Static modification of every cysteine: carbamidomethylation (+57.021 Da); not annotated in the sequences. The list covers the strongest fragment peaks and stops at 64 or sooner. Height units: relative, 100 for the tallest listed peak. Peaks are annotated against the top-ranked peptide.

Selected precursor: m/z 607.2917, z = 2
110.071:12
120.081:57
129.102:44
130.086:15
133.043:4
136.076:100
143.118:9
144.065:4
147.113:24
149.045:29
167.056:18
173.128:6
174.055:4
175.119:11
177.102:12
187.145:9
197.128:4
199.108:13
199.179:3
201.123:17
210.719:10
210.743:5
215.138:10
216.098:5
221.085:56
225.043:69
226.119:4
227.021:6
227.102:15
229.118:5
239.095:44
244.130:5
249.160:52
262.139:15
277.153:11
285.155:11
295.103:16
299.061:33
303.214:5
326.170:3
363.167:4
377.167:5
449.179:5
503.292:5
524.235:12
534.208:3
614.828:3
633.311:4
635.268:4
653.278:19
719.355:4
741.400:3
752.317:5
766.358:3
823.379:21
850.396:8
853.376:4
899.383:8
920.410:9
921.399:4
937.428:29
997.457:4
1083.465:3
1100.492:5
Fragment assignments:
- y1, 147.113
- y2, 262.139
- y3, 377.167
- y4, 524.235
- y5, 653.278
- y6, 766.358
- y7, 823.379
- y8, 937.428
- y9, 1100.492
- b2, 277.153
- y1-H2O, 129.102
- y1-NH3, 130.086
- y2-H2O, 244.130
- y5-H2O, 635.268
- y8-NH3, 920.410
- y9-NH3, 1083.465
- a2, 249.160
- internal NGI, 285.155
- immonium F, 120.081
- immonium Y, 136.076
Rank 1: LYNGIEFDDK
Match confidence: 99%
Chemical formula: C55H80N12O19 | Calculated monoisotopic mass: 1212.5663 Da | Intensity explained: 47% | Cleavages seen: 9 of 9 | Source protein: DNA helicase, UvrD/REP type (CD630_13300, Q18BJ7) | Location: 366-375 | Precursor neutral mass: 1212.569 Da | Stretches of unproven order: none

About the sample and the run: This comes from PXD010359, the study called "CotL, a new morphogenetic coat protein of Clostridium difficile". organism=Clostridioides difficile 630. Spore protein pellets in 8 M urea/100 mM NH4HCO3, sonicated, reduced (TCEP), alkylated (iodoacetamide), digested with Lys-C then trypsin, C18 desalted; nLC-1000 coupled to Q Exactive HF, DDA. Recorded for this sample: strain: 630; material: spores; extract: total spore proteins, urea 8 M. The proteins were cleaved with trypsin. Spectra were acquired by HCD fragmentation; the instrument was Q Exactive HF.